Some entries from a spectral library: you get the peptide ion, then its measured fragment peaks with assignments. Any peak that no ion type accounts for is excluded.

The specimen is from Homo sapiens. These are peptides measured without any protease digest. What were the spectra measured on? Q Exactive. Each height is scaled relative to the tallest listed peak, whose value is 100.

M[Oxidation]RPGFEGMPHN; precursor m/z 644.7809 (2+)
102.055 / 12 = imm E; 104.053 / 17 = imm M
110.072 / 35 = imm H; 120.081 / 21 = imm F
133.061 / 6 = y1; 240.147 / 9 = b2-64
270.120 / 20 = y2; 304.145 / 5 = b2
349.161 / 8 = y3-18; 350.148 / 7 = y3-17
367.172 / 37 = y3; 670.336 / 7 = b6-64
727.348 / 11 = b7-64; 734.338 / 5 = b6
791.351 / 44 = b7; 858.394 / 72 = b8-64
894.396 / 51 = a8; 922.391 / 100 = b8
985.417 / 10 = y9; 1092.506 / 12 = b10-64
1156.514 / 8 = b10
ID confidence: confident

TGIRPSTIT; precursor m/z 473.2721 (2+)
70.066 / 100 = imm P; 74.061 / 25 = a1
86.097 / 95 = imm L/I; 102.056 / 17 = y1-18
120.066 / 25 = y1; 131.082 / 8 = a2
143.118 / 3 = int(GI-28); 159.077 / 6 = b2
171.114 / 7 = int(GI); 215.139 / 4 = y2-18
254.149 / 11 = b3-18; 428.263 / 10 = b4
594.336 / 5 = b6-18; 612.352 / 6 = b6
674.384 / 4 = y6; 685.399 / 14 = a7
695.384 / 28 = b7-18; 713.395 / 32 = b7
798.484 / 18 = a8; 826.479 / 6 = b8
844.487 / 6 = y8
ID confidence: confident